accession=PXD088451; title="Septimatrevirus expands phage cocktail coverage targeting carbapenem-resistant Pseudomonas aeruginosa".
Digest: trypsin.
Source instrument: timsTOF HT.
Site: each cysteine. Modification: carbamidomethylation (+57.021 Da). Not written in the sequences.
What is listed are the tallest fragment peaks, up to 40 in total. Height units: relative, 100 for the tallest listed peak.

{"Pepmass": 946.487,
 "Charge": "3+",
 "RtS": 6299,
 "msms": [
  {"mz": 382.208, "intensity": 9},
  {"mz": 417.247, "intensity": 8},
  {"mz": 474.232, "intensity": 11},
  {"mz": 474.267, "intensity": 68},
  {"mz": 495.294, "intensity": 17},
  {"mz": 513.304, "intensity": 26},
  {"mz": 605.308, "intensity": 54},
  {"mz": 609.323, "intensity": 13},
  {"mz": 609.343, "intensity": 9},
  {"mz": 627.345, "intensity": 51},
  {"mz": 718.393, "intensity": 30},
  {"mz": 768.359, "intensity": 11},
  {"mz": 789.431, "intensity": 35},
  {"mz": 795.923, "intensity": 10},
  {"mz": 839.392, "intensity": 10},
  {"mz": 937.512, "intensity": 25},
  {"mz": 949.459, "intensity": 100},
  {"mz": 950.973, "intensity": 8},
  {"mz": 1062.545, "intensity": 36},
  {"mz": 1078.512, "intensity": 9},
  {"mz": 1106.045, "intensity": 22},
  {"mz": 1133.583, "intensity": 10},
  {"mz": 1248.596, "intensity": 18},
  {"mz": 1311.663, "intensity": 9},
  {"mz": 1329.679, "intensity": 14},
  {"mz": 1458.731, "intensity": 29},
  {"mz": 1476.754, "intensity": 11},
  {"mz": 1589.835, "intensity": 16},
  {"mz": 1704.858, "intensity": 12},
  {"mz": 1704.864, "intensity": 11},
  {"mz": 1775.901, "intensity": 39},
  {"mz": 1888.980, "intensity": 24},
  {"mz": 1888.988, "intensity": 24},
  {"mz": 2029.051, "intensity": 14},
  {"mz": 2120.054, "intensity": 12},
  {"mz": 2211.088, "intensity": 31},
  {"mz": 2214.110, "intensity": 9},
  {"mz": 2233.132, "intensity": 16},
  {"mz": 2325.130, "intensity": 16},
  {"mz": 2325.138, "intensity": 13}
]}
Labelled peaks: 417.25 -> y3, 474.27 -> y4, 605.31 -> y5, 718.39 -> y6, 789.43 -> y7, 949.46 -> y8, 1062.55 -> y9, 1133.58 -> y10, 950.97 -> y17²⁺, 2211.09 -> y20, 1106.05 -> y20²⁺, 2325.14 -> y21, 513.30 -> b5, 627.35 -> b6, 937.51 -> b9, 1329.68 -> b13, 1476.75 -> b14, 1589.84 -> b15, 1704.86 -> b16, 1775.90 -> b17, 1888.98 -> b18, 2120.05 -> b20, 2233.13 -> b21, 382.21 -> b4-H2O, 495.29 -> b5-H2O, 1311.66 -> b13-H2O, 1458.73 -> b14-H2O
ID: IANTINPNVSFGTFLDAICALMGIER, 99%
PTMs: only the fixed ones | Chemical formula: C125H201N33O38S2 | Monoisotopic mass: 2836.4252 Da | Explained intensity: 81% | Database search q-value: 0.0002 | Observed mass: 2836.439 Da